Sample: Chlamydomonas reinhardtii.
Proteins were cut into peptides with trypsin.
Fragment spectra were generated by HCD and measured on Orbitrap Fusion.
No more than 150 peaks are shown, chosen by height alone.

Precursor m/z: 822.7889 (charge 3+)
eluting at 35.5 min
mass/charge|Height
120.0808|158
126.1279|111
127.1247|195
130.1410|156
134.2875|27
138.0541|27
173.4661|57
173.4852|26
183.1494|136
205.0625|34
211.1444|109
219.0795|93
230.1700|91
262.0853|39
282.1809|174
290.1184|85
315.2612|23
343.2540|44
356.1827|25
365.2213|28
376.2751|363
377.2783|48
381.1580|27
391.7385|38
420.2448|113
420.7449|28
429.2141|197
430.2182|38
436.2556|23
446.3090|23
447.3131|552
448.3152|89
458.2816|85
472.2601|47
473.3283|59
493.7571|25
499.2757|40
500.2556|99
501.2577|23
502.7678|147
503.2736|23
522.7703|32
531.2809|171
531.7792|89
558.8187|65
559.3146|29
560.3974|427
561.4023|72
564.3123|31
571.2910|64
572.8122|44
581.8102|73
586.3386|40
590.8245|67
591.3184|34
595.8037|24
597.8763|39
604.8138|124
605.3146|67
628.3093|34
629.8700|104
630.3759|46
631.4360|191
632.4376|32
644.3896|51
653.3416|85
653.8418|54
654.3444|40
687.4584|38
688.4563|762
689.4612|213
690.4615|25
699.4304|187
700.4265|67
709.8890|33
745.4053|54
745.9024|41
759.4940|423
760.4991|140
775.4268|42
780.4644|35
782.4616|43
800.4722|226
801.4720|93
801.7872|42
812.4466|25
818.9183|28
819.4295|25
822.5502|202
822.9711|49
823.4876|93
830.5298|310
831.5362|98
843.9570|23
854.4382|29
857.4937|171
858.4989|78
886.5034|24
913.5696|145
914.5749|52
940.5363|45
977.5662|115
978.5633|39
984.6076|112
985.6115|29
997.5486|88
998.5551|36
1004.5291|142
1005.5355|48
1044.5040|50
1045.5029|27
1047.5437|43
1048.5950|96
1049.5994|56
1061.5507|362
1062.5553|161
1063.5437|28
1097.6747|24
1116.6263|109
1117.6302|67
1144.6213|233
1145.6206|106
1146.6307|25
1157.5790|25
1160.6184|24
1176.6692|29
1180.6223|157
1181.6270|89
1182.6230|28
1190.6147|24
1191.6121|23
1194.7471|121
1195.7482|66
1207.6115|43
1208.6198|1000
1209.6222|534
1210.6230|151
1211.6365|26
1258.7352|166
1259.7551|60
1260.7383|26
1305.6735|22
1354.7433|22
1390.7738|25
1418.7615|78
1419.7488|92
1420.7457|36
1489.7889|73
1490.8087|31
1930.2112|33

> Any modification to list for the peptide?
Yes, this peptide has a TMT 6/10/11-plex tag on the N-terminus, oxidation on M7, oxidation on M13 and a TMT 6/10/11-plex tag on K20.

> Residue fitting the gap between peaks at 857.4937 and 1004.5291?
The step is 147.0354; methionine (M) with oxidation has residue mass 147.0354 and matches it.

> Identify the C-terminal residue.
The residue is lysine (K).

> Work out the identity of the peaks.
120.08 = immonium F, 126.13 = tag reporter, 127.12 = tag reporter, 130.14 = tag reporter, 183.15 = int PL-CO, 205.06 = int GM[+15.9949], 211.14 = int PL, 219.08 = int AM[+15.9949], 230.17 = intact tag, 262.09 = int GM[+15.9949]G, 282.18 = int PLA, 290.12 = int AM[+15.9949]A, 315.26 = a1, 343.25 = b1, 376.28 = y1, 377.28 = y1 isotope, 429.21 = int PLAM[+15.9949], 430.22 = int PLAM[+15.9949] isotope, 447.31 = y2, 448.32 = y2 isotope, 458.28 = b2, 500.26 = int PLAM[+15.9949]A, 501.26 = int PLAM[+15.9949]A isotope, 560.40 = y3, 561.40 = y3 isotope, 571.29 = int PLAM[+15.9949]AA, 586.34 = b3, 597.88 = y11-CH4SO^2+, 629.87 = y11^2+, 630.38 = y11^2+ isotope, 631.44 = y4, 632.44 = y4 isotope, 688.46 = y5, 689.46 = y5 isotope, 690.46 = y5 2nd isotope, 699.43 = b4, 759.49 = y6, 760.50 = y6 isotope, 782.46 = b5-H2O, 800.47 = b5, 801.47 = b5 isotope, 830.53 = y7, 831.54 = y7 isotope, 857.49 = b6, 858.50 = b6 isotope, 913.57 = y8-CH4SO, 914.57 = y8-CH4SO isotope, 940.54 = b7-CH4SO, 977.57 = y8, 978.56 = y8 isotope, 984.61 = y9-CH4SO, 985.61 = y9-CH4SO isotope, 997.55 = b8-CH4SO, 998.56 = b8-CH4SO isotope, 1004.53 = b7, 1005.54 = b7 isotope, 1048.60 = y9, 1049.60 = y9 isotope, 1061.55 = b8, 1062.56 = b8 isotope, 1144.62 = b9-CH4SO, 1145.62 = b9-CH4SO isotope, 1146.63 = b9-CH4SO 2nd isotope, 1180.62 = a9, 1181.63 = a9 isotope, 1182.62 = a9 2nd isotope, 1190.61 = b9-H2O, 1191.61 = b9-H2O isotope, 1194.75 = y11-CH4SO, 1195.75 = y11-CH4SO isotope, 1208.62 = b9, 1209.62 = b9 isotope, 1210.62 = b9 2nd isotope, 1211.64 = b9 3rd isotope, 1258.74 = y11, 1305.67 = b10, 1418.76 = b11, 1489.79 = b12

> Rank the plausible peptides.
[+229.1629]-LDQLTGM[+15.9949]GFPLAM[+15.9949]AAGALAK[+229.1629]
Confidence in the match: 99%
Other possibilities: none close

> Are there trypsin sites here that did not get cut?
The peptide contains none.

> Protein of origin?
Uncharacterized protein (CHLRE_12g490600v5, A8ILP7), residues 205 to 224.

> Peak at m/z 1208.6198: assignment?
m/z 1208.6198 represents b9, namely the first 9 residues (LDQLTGMGF), charge 1+.